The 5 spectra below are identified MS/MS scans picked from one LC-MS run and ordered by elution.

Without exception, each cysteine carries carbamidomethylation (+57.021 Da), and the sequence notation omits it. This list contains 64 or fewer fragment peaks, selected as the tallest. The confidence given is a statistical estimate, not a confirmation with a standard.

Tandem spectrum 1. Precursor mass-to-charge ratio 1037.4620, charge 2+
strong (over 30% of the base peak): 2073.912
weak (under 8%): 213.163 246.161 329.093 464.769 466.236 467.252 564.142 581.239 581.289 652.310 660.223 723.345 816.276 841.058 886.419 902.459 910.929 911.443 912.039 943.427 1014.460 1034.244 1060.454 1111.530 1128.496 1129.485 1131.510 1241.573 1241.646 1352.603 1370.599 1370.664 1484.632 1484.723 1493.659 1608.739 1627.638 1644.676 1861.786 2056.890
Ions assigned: 2073.91 (precursor+), 1128.50 (y11+), 723.35 (y7+), 943.43 (y9+), 466.24 (y4+), 652.31 (y6+), 1241.57 (y12+), 1014.46 (y10+), 886.42 (y8+), 1131.51 (b10+), 1352.60 (y13-H2O+), 1644.68 (y15+), 1060.45 (b9+), 1493.66 (b14+), 1861.79 (y17+), 213.16 (b2+)
Suggested sequence: LVGCCNELNAGYAADGYAR (confidence 99%)

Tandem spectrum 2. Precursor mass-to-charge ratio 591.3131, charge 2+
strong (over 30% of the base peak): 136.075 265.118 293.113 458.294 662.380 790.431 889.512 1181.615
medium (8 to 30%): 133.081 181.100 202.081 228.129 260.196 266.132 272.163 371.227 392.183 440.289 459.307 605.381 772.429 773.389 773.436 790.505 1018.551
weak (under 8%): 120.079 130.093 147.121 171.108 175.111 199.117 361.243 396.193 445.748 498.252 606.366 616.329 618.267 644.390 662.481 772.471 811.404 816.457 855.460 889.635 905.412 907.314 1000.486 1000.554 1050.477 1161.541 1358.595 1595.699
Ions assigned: 136.08 (immonium Y), 293.11 (b2+), 265.12 (a2+), 458.29 (y4+), 889.51 (y8+), 662.38 (y6+), 1181.62 (precursor+), 790.43 (y7+), 260.20 (y2+), 440.29 (y4-H2O+), 392.18 (b3+), 1018.55 (y9+), 772.43 (y7-H2O+), 361.24 (y3+), 120.08 (immonium F), 905.41 (b8-NH3+), 1000.55 (y9-H2O+)
Suggested sequence: YEVQGFPTLK (confidence 99%)

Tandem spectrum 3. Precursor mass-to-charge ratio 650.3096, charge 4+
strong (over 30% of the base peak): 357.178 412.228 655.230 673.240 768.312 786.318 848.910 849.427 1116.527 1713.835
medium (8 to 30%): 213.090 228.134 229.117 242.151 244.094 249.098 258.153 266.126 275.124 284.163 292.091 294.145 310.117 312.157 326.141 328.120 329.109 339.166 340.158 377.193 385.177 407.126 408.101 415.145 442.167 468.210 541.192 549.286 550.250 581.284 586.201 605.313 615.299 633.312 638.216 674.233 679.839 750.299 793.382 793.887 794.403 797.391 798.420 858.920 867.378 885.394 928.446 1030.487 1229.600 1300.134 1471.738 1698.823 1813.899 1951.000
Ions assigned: 768.31 (b8-H2O+), 786.32 (b8+), 673.24 (b7+), 655.23 (b7-H2O+), 357.18 (internal QDL), 1116.53 (y9+), 1713.84 (y14+), 412.23 (y3+), 848.91 (y14-NH3++), 1229.60 (y10+), 228.13 (internal VQ), 885.39 (b9+), 928.45 (y7+), 797.39 (y6+), 549.29 (y4+), 275.12 (internal HH), 867.38 (b9-H2O+), 586.20 (b6+), 229.12 (internal DL), 633.31 (y5-NH3+), 550.25 (y9-NH3++), 615.30 (y10++), 793.38 (y13++), 415.15 (internal PDDS)
Suggested sequence: NPDDSGSIVQDLQISTMFTHHQK (confidence 95%)

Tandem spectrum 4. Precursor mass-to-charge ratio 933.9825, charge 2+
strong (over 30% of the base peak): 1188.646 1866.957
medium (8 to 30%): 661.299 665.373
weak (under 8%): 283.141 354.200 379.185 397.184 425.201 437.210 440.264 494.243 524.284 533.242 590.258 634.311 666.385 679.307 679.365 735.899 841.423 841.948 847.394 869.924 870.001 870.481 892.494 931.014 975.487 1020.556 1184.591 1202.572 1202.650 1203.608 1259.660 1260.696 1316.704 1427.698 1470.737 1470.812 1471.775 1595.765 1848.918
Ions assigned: 1866.96 (precursor+), 1188.65 (y14+), 665.37 (y7+), 661.30 (b10-H2O+), 1202.57 (b17+), 679.31 (b10+), 440.26 (y4+), 892.49 (y10+), 735.90 (y18++), 1020.56 (y12+), 397.18 (b6+), 590.26 (b9-H2O+), 847.39 (b12+), 1316.70 (y16+), 1427.70 (b20+), 533.24 (b8-H2O+), 1595.77 (b22+), 494.24 (b7+), 283.14 (b4+), 1184.59 (b17-H2O+)
Suggested sequence: AGGPGGPGGAPAGAGAVPGAPAPR (confidence 90%)

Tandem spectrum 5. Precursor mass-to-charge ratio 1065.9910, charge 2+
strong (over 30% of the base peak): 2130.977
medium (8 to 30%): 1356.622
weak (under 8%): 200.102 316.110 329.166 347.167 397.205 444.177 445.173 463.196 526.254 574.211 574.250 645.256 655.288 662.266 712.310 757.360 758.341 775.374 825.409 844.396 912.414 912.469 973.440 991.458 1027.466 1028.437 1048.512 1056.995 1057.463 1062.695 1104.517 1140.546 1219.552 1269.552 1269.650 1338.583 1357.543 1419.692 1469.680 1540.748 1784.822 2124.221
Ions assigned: 2130.98 (precursor+), 1356.62 (y12+), 1027.47 (y9+), 1057.00 (precursor-H2O++), 712.31 (y6+), 1140.55 (y10+), 645.26 (b6-NH3+), 912.41 (y8+), 758.34 (b7-NH3+), 1469.68 (y13+), 662.27 (b6+), 825.41 (y7+), 1057.46 (precursor-NH3++), 775.37 (b7+), 1540.75 (y14+), 526.25 (y4+), 347.17 (b3+), 445.17 (b4-NH3+), 397.21 (y3+), 574.21 (b5-NH3+), 757.36 (b7-H2O+), 973.44 (b9-H2O+), 844.40 (b8-H2O+), 1104.52 (b10+), 1784.82 (y16+), 655.29 (y5+), 200.10 (b2+), 329.17 (b3-H2O+), 1219.55 (b11+), 1338.58 (y12-H2O+), 1419.69 (b13+)
Suggested sequence: QAFDEAISELDSLGEESYK (confidence 99%)

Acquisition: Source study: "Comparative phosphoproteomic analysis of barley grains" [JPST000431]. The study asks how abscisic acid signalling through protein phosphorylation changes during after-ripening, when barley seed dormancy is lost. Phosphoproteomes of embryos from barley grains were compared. Protein digestion was performed with trypsin. The instrument was TripleTOF 5600.